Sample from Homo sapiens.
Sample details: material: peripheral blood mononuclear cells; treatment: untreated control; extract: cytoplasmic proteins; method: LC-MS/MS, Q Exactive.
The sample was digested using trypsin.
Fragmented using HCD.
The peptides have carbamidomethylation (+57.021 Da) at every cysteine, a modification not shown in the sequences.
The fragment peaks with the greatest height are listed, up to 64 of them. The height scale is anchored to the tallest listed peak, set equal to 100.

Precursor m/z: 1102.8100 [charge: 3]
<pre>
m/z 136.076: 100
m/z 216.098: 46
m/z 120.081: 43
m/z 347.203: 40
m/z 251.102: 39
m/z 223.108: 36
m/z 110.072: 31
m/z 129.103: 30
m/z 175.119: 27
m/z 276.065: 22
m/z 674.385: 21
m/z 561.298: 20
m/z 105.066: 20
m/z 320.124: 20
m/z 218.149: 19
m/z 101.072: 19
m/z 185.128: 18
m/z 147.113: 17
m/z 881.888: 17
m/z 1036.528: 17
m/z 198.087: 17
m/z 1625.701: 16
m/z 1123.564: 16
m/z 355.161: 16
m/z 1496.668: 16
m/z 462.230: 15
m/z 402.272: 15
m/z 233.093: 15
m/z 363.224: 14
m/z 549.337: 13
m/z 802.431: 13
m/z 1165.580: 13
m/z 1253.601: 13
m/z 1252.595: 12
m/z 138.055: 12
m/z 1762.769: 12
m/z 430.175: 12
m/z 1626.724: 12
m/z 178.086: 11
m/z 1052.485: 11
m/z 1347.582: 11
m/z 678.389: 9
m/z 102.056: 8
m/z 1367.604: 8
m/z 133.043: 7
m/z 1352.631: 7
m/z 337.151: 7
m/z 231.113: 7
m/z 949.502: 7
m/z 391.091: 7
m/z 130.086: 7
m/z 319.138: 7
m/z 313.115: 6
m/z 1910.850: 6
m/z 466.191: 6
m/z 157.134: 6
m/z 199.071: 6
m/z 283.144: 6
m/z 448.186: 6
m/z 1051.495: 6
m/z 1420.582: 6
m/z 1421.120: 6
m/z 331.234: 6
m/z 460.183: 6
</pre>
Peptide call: YSSQFGGGSQ(+0.98)YAYFHEEDESSFQLVDTAR, 98%
Mods: deamidation on Q10; Chemical formula: C146H200N36O53; Mass error: +0.6 ppm; Share of listed intensity explained: 65%; Protein match: Eukaryotic translation initiation factor 3 subunit D (EIF3D, O15371); Taxon: Homo sapiens; Order taken from the database: Y1-S2, S3-Q4, G6-F14, E17-D18, T27-A28
Annotated peaks: Imm-Q 101.072; Imm-E 102.056; Imm-H 110.072; Imm-F 120.081; Imm-Y 136.076; y1 175.119; int SQ-18 198.087; int SQ 216.098; a2 223.108; b2-18 233.093; b2 251.102; int FGGG 319.138; b3-18 320.124; y3 347.203; b4-18 448.186; y4 462.230; b4 466.191; y5 561.298; y6 674.385; y7 802.431; y15(2+) 881.888; y8 949.502; y9 1036.528; y10 1123.564; y11 1252.595; y11 isotope 1253.601; y24(2+) 1347.582; y25(2+) 1421.120; y13 1496.668; y14 1625.701; y15 1762.769